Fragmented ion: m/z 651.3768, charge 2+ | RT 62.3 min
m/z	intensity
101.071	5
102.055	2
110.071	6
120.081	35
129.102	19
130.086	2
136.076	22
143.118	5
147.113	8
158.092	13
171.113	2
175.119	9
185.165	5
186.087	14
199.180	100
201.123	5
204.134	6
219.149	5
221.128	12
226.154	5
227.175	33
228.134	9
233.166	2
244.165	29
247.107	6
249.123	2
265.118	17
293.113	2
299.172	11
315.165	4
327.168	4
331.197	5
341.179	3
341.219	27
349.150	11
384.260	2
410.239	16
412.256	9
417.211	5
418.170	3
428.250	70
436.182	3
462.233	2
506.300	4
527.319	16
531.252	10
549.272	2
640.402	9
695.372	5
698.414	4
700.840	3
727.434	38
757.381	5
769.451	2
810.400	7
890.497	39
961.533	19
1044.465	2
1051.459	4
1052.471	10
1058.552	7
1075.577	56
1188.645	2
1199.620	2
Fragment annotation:
* 199.180 = a2
* 428.250 = y4
* 1075.577 = y10
* 890.497 = y8
* 727.434 = y7
* 227.175 = b2
* 244.165 = y2
* 341.219 = b3
* 136.076 = imm(Y)
* 129.102 = y1-H2O
* 961.533 = y9
* 527.319 = y5
* 410.239 = y4-H2O
* 186.087 = int(NA)
* 158.092 = int(NA-CO)
* 299.172 = int(INA)
* 349.150 = int(NAY)
* 412.256 = b4
* 228.134 = int(IN)
* 640.402 = y6
* 147.113 = y1
* 1058.552 = y10-NH3
* 331.197 = y3
* 201.123 = int(SI)
* 226.154 = y2-H2O
* 436.182 = int(NAYS)
* 462.233 = int(INAY)
* 130.086 = y1-NH3
* 384.260 = a4
Top candidate: IINAYSIVPSPK (0.99)
PTMs: none | Chemical formula: C61H100N14O17 | Precursor mass error: -0.0 ppm | Matched intensity: 75% | Bonds covered: 10 of 11 | Protein's organism: Nasonia vitripennis

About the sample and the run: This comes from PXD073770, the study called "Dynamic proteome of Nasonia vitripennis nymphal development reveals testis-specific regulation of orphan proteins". The sample comes from Nasonia vitripennis. The peptides come from proteins digested with trypsin. Analysis was carried out on Q Exactive HF.